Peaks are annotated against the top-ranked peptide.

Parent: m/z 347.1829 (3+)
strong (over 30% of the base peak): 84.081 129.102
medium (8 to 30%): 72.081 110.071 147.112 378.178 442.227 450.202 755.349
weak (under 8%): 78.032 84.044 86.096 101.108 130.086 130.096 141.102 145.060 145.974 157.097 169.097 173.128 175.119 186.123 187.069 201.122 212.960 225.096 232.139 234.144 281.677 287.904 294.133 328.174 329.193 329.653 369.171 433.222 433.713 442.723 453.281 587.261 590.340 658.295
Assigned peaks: 147.112 [y1 +K]; 450.202 [y3 +C(pam)E]; 587.261 [y4 +H]; 294.133 [y4^2+]; 658.295 [y5 +A]; 329.653 [y5^2+]; 755.349 [y6 +P]; 378.178 [y6^2+]; 442.227 [y7^2+ +K]; 328.174 [y8^3+ +V]; 157.097 [b2 +GV]; 453.281 [b5 +KPA]; 590.340 [b6 +H]; 130.086 [y1-17]; 369.171 [y6-18^2+]; 433.222 [y7-18^2+]; 433.713 [y7-17^2+]; 129.102 [a2]; 141.102 [internal PA-28]; 169.097 [internal PA]; 72.081 [V immonium]; 84.044 [E-18 immonium]; 84.081 [K-17 immonium]; 101.108 [K immonium]; 110.071 [H immonium]
Proposed peptide: GVKPAHC(pam)EK
Conf.: firm
Calculated monoisotopic mass: 1038.5280 Da | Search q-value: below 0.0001 | Species: Bos taurus | Neutral mass: 1038.527 Da | Stretches of unproven order: C7-E8

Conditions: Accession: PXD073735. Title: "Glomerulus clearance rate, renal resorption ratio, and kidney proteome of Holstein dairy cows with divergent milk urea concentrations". The material is from Bos taurus. Recorded for this sample: strain: German Holstein; material: kidney cortex and medulla; medium: total mixed ration, 15% crude protein. Proteins were proteolysed with trypsin. MS used: Q Exactive HF.